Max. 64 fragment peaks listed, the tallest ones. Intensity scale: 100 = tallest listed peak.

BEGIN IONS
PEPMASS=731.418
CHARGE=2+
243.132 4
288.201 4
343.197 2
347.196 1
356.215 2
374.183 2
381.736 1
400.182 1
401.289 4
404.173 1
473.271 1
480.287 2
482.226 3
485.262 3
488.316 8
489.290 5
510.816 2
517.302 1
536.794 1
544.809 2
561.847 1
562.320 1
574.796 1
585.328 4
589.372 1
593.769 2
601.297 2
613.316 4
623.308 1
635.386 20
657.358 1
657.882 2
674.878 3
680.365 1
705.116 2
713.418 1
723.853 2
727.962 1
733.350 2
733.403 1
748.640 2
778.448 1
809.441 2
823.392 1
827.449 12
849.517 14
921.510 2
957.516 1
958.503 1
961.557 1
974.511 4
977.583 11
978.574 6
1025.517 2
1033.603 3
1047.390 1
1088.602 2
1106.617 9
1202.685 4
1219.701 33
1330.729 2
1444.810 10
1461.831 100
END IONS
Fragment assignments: b2 at 243.132, y2 at 288.201, int QK(hib) at 343.197, b3 at 356.215, y3 at 401.289, y7-H2O++ at 480.287, b4 at 485.262, y4 at 488.316, y7++ at 489.290, y8-H2O++ at 544.809, int K(hib)FSI at 562.320, b5 at 613.316, y5 at 635.386, y10++ at 674.878, b6-H2O at 809.441, b6 at 827.449, y6 at 849.517, b7 at 974.511, y7 at 977.583, y8-H2O at 1088.602, y8 at 1106.617, y9-NH3 at 1202.685, y9 at 1219.701, y10-H2O at 1330.729, parent at 1461.831
Match: IELEQK(hib)FSIIR
Reliability: very likely, 90%
Formula: C67H112N16O20
Monoisotopic mass: 1460.8239 Da
Bond coverage: 9 of 10
Neutral mass: 1460.821 Da
Stretches of unproven order: I10-R11

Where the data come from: The origin of the sample is Mus musculus. Sample conditions: material: kidney. Protease used: trypsin. Instrument: timsTOF Pro. Fragment peaks have been charge-reduced to 1+ wherever their charge could be determined.